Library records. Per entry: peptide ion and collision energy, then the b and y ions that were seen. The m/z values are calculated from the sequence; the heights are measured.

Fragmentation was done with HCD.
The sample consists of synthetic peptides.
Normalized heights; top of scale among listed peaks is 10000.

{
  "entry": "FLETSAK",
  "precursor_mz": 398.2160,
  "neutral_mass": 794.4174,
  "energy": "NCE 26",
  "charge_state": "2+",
  "ions": [[147.113, 700, "y1"], [218.150, 700, "y2"], [261.160, 1600, "b2"], [305.182, 1000, "y3"], [324.682, 200, "y6^2+"], [406.230, 1801, "y4"], [535.272, 10000, "y5"], [648.356, 4900, "y6"]]
}

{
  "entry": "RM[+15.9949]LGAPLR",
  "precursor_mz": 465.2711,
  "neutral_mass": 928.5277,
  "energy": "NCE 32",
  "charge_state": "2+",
  "ions": [[175.119, 10000, "y1"], [237.628, 100, "b4^2+"], [273.147, 200, "b5^2+"], [288.203, 200, "y2"], [304.144, 200, "b2"], [321.673, 600, "b6^2+"], [385.256, 700, "y3"], [417.228, 100, "b3"], [474.249, 300, "b4"], [513.314, 1801, "y5"], [545.286, 3799, "b5"], [626.398, 2200, "y6"], [755.423, 1500, "b7"], [773.434, 900, "y7"]]
}

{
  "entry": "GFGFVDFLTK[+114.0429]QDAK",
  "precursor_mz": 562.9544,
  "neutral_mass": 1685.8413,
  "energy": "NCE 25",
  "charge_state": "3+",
  "ions": [[147.113, 500, "y1"], [205.097, 4199, "b2"], [218.150, 1200, "y2"], [262.119, 1100, "b3"], [333.177, 600, "y3"], [352.190, 100, "y5^2+"], [402.714, 600, "y6^2+"], [409.187, 300, "b4"], [459.256, 300, "y7^2+"], [461.235, 1000, "y4"], [508.255, 100, "b5"], [532.790, 800, "y8^2+"], [590.304, 1200, "y9^2+"], [623.282, 100, "b6"], [639.838, 2900, "y10^2+"], [703.373, 1200, "y5"], [713.372, 1500, "y11^2+"], [741.883, 10000, "y12^2+"], [770.351, 200, "b7"], [804.421, 2600, "y6"], [917.505, 1100, "y7"], [1064.573, 600, "y8"], [1179.600, 900, "y9"], [1278.669, 100, "y10"]]
}

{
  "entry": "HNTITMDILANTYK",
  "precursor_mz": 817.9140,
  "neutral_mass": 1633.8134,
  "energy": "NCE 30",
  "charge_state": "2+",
  "ions": [[147.113, 1700, "y1"], [252.109, 10000, "b2"], [310.176, 2400, "y2"], [353.157, 2500, "b3"], [411.224, 1500, "y3"], [463.724, 800, "b8^2+"], [466.241, 1500, "b4"], [520.266, 1100, "b9^2+"], [525.267, 2200, "y4"], [555.784, 300, "b10^2+"], [567.289, 300, "b5"], [596.304, 3101, "y5"], [663.330, 1100, "b12^2+"], [698.329, 200, "b6"], [709.388, 1500, "y6"], [813.356, 2500, "b7"], [822.472, 2000, "y7"], [926.440, 2300, "b8"], [937.499, 1500, "y8"], [1039.524, 1600, "b9"], [1068.539, 1500, "y9"], [1110.561, 1400, "b10"], [1169.587, 4700, "y10"], [1224.604, 300, "b11"], [1282.671, 2100, "y11"], [1383.719, 3701, "y12"], [1497.762, 2200, "y13"]]
}

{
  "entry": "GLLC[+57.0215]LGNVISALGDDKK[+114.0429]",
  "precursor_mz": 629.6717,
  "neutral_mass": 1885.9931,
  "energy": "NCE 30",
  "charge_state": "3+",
  "ions": [[131.081, 200, "y1^2+"], [171.113, 1500, "b2"], [261.156, 800, "y1"], [284.197, 1100, "b3"], [338.667, 100, "y5^2+"], [389.251, 900, "y2"], [395.209, 900, "y6^2+"], [430.727, 200, "y7^2+"], [444.228, 900, "b4"], [474.243, 300, "y8^2+"], [504.278, 1600, "y3"], [557.312, 500, "b5"], [614.333, 100, "b6"], [619.305, 1700, "y4"], [665.852, 500, "y12^2+"], [676.326, 10000, "y5"], [722.394, 500, "y13^2+"], [728.376, 800, "b7"], [789.410, 3401, "y6"], [802.409, 1100, "y14^2+"], [827.444, 2000, "b8"], [858.951, 600, "y15^2+"], [860.447, 1801, "y7"], [940.528, 400, "b9"], [947.479, 6699, "y8"], [1027.560, 200, "b10"], [1060.563, 1600, "y9"], [1098.598, 400, "b11"], [1159.632, 200, "y10"], [1330.696, 300, "y12"]]
}